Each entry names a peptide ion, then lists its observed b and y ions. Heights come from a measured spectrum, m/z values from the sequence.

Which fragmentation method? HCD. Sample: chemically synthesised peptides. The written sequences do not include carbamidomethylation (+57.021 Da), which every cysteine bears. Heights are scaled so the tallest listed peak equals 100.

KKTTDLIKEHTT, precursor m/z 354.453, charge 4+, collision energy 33
120.066; 49 y1 | 129.102; 100 b2(2+) | 221.113; 15 y2 | 230.150; 4 b4(2+) | 257.197; 6 b2 | 287.663; 6 b5(2+) | 308.158; 3 y5(2+) | 344.205; 9 b6(2+) | 358.172; 11 y3 | 358.245; 2 b3 |
364.701; 8 y6(2+) | 421.243; 4 y7(2+) | 459.293; 1 b4 | 478.756; 4 y8(2+) | 487.215; 8 y4 | 529.280; 3 y9(2+) | 574.320; 8 b5 | 597.846; 1 b10(2+) | 615.310; 15 y5 | 687.404; 6 b6 |
728.394; 5 y6

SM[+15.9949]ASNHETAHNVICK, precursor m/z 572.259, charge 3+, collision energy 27
147.113; 6 y1 | 235.075; 17 b2 | 306.112; 6 b3 | 307.143; 8 y2 | 385.703; 8 y6(2+) | 420.228; 3 y3 | 536.266; 6 y9(2+) | 541.720; 6 b10(2+) | 598.741; 8 b11(2+) | 604.796; 6 y10(2+) |
633.339; 8 y5 | 648.275; 8 b12(2+) | 661.817; 8 y11(2+) | 704.817; 6 b13(2+) | 705.333; 28 y12(2+) | 740.852; 100 y13(2+) | 784.833; 6 b14(2+) | 942.483; 3 y8

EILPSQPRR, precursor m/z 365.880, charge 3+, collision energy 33
175.119; 31 y1 | 214.640; 1 y3(2+) | 278.669; 2 y4(2+) | 322.185; 21 y5(2+) | 370.712; 100 y6(2+) | 427.254; 23 y7(2+) | 428.273; 6 y3 | 556.331; 1 y4 | 643.363; 4 y5 | 740.416; 1 y6

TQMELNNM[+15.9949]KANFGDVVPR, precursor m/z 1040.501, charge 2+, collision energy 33
175.119; 19 y1 | 230.114; 66 b2 | 272.172; 100 y2 | 361.154; 28 b3 | 371.240; 28 y3 | 470.309; 76 y4 | 490.197; 32 b4 | 603.281; 17 b5 | 642.357; 37 y6 | 682.343; 7 y12(2+) |
739.364; 7 y13(2+) | 789.425; 31 y7 | 795.906; 10 y14(2+) | 831.367; 5 b7 | 903.468; 56 y8 | 925.948; 6 y16(2+) | 974.505; 90 y9 | 1102.600; 50 y10 | 1249.636; 7 y11 | 1363.679; 10 y12 |
1477.722; 8 y13

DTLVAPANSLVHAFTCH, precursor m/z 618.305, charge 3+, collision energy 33
156.077; 87 y1 | 217.082; 36 b2 | 316.107; 16 y2 | 330.166; 42 b3 | 386.663; 3 y6(2+) | 417.155; 13 y3 | 429.234; 21 b4 | 500.271; 4 b5 | 564.224; 12 y4 | 593.277; 13 y10(2+) |
609.828; 2 b12(2+) | 628.796; 11 y11(2+) | 635.261; 19 y5 | 677.322; 100 y12(2+) | 712.841; 52 y13(2+) | 762.375; 7 y14(2+) | 772.320; 28 y6 | 871.388; 15 y7 | 984.472; 5 y8 | 1071.504; 5 y9 |
1185.547; 4 y10 | 1256.584; 3 y11

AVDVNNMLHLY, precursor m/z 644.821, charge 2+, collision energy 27
171.113; 37 b2 | 182.081; 16 y1 | 286.140; 57 b3 | 295.165; 9 y2 | 385.208; 10 b4 | 432.224; 28 y3 | 497.742; 4 b9(2+) | 499.251; 4 b5 | 502.255; 3 y8(2+) | 545.308; 18 y4 |
554.284; 3 b10(2+) | 559.769; 8 y9(2+) | 609.303; 7 y10(2+) | 613.294; 3 b6 | 676.349; 15 y5 | 744.334; 3 b7 | 790.392; 19 y6 | 904.435; 74 y7 | 994.477; 7 b9 | 1003.503; 24 y8 |
1107.562; 3 b10 | 1118.530; 100 y9

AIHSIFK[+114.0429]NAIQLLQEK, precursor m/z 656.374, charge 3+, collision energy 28
147.113; 16 y1 | 185.128; 6 b2 | 276.155; 10 y2 | 322.187; 19 b3 | 404.214; 11 y3 | 409.219; 19 b4 | 436.266; 6 y7(2+) | 456.259; 15 b7(2+) | 513.280; 15 b8(2+) | 517.298; 23 y4 |
522.303; 15 b5 | 548.799; 34 b9(2+) | 605.341; 22 b10(2+) | 630.382; 41 y5 | 649.875; 9 y10(2+) | 669.372; 38 b6 | 723.409; 13 y11(2+) | 725.912; 10 b12(2+) | 758.441; 100 y6 | 782.454; 5 b13(2+) |
823.467; 16 y13(2+) | 871.525; 65 y7 | 891.997; 18 y14(2+) | 911.510; 14 b7 | 942.562; 26 y8 | 1056.605; 19 y9 | 1096.590; 10 b9

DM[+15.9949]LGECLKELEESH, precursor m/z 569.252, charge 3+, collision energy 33
156.077; 100 y1 | 243.109; 31 y2 | 263.070; 65 b2 | 372.151; 10 y3 | 376.154; 4 b3 | 436.211; 5 y7(2+) | 492.753; 2 y8(2+) | 501.194; 10 y4 | 572.769; 17 y9(2+) | 614.278; 12 y5 |
637.290; 7 y10(2+) | 665.801; 65 y11(2+) | 722.343; 50 y12(2+) | 743.321; 16 y6 | 871.416; 9 y7 | 984.500; 4 y8 | 1144.530; 1 y9

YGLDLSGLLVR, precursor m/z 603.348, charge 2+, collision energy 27
175.119; 9 y1 | 221.092; 42 b2 | 274.187; 8 y2 | 334.176; 16 b3 | 379.250; 2 y7(2+) | 387.271; 12 y3 | 449.203; 45 b4 | 493.306; 7 y9(2+) | 500.355; 5 y4 | 557.377; 45 y5 |
562.287; 11 b5 | 644.409; 100 y6 | 649.319; 4 b6 | 706.341; 1 b7 | 757.493; 41 y7 | 819.425; 2 b8 | 872.520; 61 y8 | 985.604; 12 y9 | 1042.625; 22 y10

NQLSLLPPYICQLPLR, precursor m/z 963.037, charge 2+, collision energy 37
175.119; 4 y1 | 243.109; 60 b2 | 356.193; 30 b3 | 385.256; 10 y3 | 498.340; 3 y4 | 556.309; 4 b5 | 580.318; 3 y9(2+) | 626.398; 3 y5 | 628.845; 7 y10(2+) | 669.393; 1 b6 |
786.429; 6 y6 | 899.513; 4 y7 | 1062.576; 2 y8 | 1159.629; 8 y9 | 1256.682; 100 y10 | 1369.766; 9 y11 | 1482.850; 3 y12 | 1569.882; 6 y13 | 1682.966; 2 y14

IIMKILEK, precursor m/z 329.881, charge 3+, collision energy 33
147.113; 93 y1 | 227.175; 38 b2 | 276.155; 68 y2 | 315.713; 9 y5(2+) | 381.233; 7 y6(2+) | 389.239; 100 y3 | 437.775; 4 y7(2+) | 486.311; 28 b4 | 502.324; 82 y4 | 630.419; 74 y5 |
761.459; 48 y6

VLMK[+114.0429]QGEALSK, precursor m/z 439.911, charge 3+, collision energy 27
147.113; 21 y1 | 213.160; 51 b2 | 234.145; 40 y2 | 347.229; 11 y3 | 418.266; 33 y4 | 487.767; 57 y8(2+) | 547.309; 12 y5 | 553.287; 100 y9(2+) | 604.330; 77 y6 | 609.829; 40 y10(2+) |
714.397; 7 b5 | 732.389; 56 y7 | 974.527; 15 y8